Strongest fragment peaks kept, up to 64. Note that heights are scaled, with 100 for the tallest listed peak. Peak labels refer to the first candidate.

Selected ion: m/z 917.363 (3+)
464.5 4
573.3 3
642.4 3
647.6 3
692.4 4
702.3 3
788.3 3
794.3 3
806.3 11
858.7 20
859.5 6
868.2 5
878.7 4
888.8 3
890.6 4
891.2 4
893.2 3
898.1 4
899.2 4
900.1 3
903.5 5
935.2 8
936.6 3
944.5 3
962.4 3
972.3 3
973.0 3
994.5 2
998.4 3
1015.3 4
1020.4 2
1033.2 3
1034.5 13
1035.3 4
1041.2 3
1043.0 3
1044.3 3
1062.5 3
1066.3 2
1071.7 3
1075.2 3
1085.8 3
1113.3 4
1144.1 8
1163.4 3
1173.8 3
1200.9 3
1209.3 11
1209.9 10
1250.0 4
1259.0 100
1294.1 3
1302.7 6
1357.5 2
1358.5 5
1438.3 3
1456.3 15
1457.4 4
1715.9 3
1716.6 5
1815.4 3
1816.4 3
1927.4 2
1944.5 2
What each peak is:
- 573.3: b5
- 692.4: y6
- 702.3: b6
- 788.3: y7-18
- 794.3: b13^2
- 806.3: y7
- 858.7: b14^2
- 935.2: y8
- 973.0: b16^2
- 998.4: b8
- 1015.3: b9-98
- 1034.5: y9
- 1035.3: y9 iso1
- 1113.3: b9
- 1144.1: b19^2
- 1163.4: y10
- 1209.3: b20^2
- 1250.0: b21-18^2
- 1259.0: b21^2
- 1358.5: b12-98
- 1456.3: b12
- 1457.4: b12 iso1
- 1716.6: b14
- 1944.5: b16
Possible identities:
1. ETENVES[+79.9663]EDDDIMEVENPMMVSK, secure
Chemical formula: C107H173N26O50PS3
Calculated mass: 2749.0694 Da
Share of listed intensity explained: 64%
Bond coverage: 13 of 22
Observed mass: 2749.067 Da
Order not shown by the fragments: E1-V5, S7-E8, D10-I12, P18-M19, S22-K23

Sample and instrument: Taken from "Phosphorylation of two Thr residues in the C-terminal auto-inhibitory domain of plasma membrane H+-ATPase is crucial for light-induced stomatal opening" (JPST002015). Organism of origin: Arabidopsis thaliana. The proteins had been digested by trypsin. The mass spectrometer used for acquisition was LTQ Orbitrap. Expect fragment mass errors of up to 0.5 m/z.